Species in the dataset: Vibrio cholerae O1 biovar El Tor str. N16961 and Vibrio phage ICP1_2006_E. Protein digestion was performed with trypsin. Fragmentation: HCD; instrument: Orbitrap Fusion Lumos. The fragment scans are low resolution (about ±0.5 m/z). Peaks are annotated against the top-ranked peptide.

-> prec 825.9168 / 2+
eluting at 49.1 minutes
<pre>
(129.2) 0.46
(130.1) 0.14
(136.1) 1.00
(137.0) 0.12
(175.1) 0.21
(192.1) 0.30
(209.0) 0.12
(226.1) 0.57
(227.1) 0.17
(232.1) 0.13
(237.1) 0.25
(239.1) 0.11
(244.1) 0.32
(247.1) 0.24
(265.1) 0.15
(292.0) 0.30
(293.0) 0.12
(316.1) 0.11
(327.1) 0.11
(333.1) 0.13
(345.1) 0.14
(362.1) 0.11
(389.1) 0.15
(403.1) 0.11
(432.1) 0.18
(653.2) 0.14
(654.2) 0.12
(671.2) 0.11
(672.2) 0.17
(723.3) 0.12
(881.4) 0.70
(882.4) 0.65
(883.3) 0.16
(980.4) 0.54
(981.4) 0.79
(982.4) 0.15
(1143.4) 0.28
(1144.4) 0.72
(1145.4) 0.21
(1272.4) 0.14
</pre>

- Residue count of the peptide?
  14 amino acid residues.

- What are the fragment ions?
  m/z 175.1: y1 +R
m/z 232.1: y2 +G
m/z 333.1: y3 +T
m/z 432.1: y4 +V
m/z 723.3: y6 +YQ
m/z 881.4: y8 +GT
m/z 980.4: y9 +V
m/z 1143.4: y10 +Y
m/z 265.1: b2 +YT
m/z 671.2: b5 +DKY
m/z 316.1: y3-NH3
m/z 247.1: b2-H2O
m/z 362.1: b3-H2O
m/z 653.2: b5-H2O
m/z 237.1: a2

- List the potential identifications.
  1. YTDKYVGTYQVTGR (99%)

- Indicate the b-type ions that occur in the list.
  b2 and b5.

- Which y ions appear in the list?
  y1, y2, y3, y4, y6, y8, y9 and y10.